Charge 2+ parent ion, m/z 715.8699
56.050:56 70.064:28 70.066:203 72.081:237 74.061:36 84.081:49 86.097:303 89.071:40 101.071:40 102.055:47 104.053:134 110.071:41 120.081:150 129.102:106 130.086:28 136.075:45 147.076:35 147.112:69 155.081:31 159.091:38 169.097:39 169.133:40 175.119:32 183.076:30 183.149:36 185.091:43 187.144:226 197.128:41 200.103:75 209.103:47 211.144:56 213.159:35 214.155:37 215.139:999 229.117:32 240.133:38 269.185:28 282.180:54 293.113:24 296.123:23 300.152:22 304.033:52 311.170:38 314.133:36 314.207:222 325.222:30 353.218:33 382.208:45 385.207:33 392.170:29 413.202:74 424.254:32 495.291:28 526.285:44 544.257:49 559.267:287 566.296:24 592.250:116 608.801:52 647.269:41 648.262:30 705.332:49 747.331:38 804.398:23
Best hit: TLVPSEVIAEC[+57.0215]GR (confidence 0.99)
PTMs: carbamidomethylation on C11 | Elemental formula: C60H103N17O21S | Backbone bonds with an ion: 7 of 12 | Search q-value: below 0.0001 | Organism: Cryptococcus neoformans | Observed mass: 1429.725 Da | Order not fixed by the main ion series: T1-L2, P4-E6, A9-E10, C11-G12
Fragment annotation: imm. P 70.066, imm. V 72.081, a1 74.061, imm. L/I 86.097, imm. E 102.055, y1 175.119, PS internal 185.091, a2 187.144, b2-H2O 197.128, LV internal 213.159, b2 215.139, EV internal 229.117, PSE-H2O internal 296.123, PSE internal 314.133, b3 314.207, y3 392.170, VPSE internal 413.202, PSEVI internal 526.285, y10^2 559.267, y5 592.250, y11^2 608.801, y6 705.332, y7 804.398
Further peaks fit a co-eluting peptide: LPAAAAGDMVMASVK [z=2] - y1 147.112, b2 211.144, b3 282.180, b4 353.218, b5 424.254, b6 495.291

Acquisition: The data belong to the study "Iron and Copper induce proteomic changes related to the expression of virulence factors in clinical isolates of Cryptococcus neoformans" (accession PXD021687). The biological source of the sample is Cryptococcus neoformans VNI. Experimental condition: strain: clinical isolate 2807 (VNI); material: cytoplasmic protein extract of yeast cells; medium: minimal medium. Protease for the digest: trypsin. Spectra from Q Exactive HF.